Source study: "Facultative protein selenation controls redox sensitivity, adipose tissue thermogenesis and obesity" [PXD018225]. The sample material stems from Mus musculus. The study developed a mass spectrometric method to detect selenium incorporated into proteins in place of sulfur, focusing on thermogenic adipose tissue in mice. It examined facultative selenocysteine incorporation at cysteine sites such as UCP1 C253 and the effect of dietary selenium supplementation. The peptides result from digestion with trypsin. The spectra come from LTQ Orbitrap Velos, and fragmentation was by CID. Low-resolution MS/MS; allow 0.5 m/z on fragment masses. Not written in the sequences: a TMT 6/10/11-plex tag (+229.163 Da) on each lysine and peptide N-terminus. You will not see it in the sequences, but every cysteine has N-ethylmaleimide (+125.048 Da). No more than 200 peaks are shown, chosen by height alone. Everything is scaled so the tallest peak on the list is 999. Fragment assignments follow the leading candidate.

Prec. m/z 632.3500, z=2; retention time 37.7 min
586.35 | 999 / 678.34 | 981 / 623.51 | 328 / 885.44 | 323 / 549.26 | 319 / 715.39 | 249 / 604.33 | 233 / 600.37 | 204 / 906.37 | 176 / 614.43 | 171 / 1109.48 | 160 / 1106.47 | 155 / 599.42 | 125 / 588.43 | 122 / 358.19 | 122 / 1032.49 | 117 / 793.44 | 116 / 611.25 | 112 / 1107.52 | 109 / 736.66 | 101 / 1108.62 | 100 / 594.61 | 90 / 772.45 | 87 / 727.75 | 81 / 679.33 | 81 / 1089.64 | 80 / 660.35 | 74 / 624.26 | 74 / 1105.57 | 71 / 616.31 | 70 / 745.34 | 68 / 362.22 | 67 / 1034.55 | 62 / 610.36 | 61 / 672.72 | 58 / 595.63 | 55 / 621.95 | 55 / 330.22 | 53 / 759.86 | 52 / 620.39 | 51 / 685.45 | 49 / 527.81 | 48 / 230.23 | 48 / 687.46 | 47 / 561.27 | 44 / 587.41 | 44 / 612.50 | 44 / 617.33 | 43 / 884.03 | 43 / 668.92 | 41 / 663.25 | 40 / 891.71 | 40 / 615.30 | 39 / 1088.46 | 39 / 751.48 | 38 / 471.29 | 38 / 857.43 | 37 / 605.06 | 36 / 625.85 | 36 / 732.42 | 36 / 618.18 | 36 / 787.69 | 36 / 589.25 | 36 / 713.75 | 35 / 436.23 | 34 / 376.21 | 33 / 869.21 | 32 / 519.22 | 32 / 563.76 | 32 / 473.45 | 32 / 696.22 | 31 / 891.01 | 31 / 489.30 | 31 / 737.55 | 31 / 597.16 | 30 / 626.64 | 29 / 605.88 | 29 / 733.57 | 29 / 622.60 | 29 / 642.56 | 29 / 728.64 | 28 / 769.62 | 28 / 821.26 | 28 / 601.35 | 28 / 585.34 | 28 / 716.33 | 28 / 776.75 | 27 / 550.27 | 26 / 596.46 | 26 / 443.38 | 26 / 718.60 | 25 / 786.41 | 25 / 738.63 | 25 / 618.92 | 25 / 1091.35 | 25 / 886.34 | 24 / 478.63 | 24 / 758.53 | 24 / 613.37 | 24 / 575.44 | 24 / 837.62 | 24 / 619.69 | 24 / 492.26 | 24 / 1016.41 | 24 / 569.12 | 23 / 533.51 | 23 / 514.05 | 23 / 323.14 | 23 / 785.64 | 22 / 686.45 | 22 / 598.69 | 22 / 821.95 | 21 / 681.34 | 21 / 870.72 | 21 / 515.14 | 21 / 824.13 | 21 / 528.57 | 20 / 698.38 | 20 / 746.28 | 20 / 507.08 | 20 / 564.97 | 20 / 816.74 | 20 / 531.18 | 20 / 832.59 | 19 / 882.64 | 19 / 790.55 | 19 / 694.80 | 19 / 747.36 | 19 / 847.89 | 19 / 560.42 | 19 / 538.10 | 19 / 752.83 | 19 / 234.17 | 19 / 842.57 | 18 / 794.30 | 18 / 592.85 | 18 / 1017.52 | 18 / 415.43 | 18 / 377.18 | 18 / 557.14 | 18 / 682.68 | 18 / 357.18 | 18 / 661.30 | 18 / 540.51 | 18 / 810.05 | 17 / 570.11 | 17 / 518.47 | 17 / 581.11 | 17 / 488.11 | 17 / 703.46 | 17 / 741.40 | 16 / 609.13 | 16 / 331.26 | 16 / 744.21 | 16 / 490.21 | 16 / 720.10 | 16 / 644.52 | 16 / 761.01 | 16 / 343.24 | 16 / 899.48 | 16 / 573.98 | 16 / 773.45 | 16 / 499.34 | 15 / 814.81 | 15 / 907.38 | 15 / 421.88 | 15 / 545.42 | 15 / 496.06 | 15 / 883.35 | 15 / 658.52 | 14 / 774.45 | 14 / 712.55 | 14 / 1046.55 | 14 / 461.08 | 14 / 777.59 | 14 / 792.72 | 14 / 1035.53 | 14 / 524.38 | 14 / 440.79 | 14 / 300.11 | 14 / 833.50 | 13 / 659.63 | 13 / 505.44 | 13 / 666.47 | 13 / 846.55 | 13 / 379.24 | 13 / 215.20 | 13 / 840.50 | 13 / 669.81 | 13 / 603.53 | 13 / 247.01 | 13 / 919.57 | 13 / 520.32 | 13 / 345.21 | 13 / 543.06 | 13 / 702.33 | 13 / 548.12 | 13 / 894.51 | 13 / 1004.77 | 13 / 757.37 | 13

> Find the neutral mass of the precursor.
1262.685 Da, calculated as (m/z − 1.00728) × 2.

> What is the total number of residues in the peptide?
9 amino acid residues.

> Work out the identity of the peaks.
a1 330.22
b1 358.19
a2 443.38
b2 471.29
y4 492.26
y5 549.26
y5 iso1 550.27
b3 586.35
b3 iso1 587.41
precursor-18^2 623.51
y6-18 660.35
y6 678.34
y6 iso1 679.33
b4 715.39
b4 iso1 716.33
b5 772.45
b5 iso1 773.45
y7 793.44
y7 iso1 794.30
b6 885.44
b6 iso1 886.34
y8 906.37
y8 iso1 907.38
b7 1032.49
b8 1089.64

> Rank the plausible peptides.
{"QLDEGLFGR": "confident, 99%"}

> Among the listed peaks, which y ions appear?
y4, y5, y6, y7 and y8.

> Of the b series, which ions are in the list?
b1, b2, b3, b4, b5, b6, b7 and b8.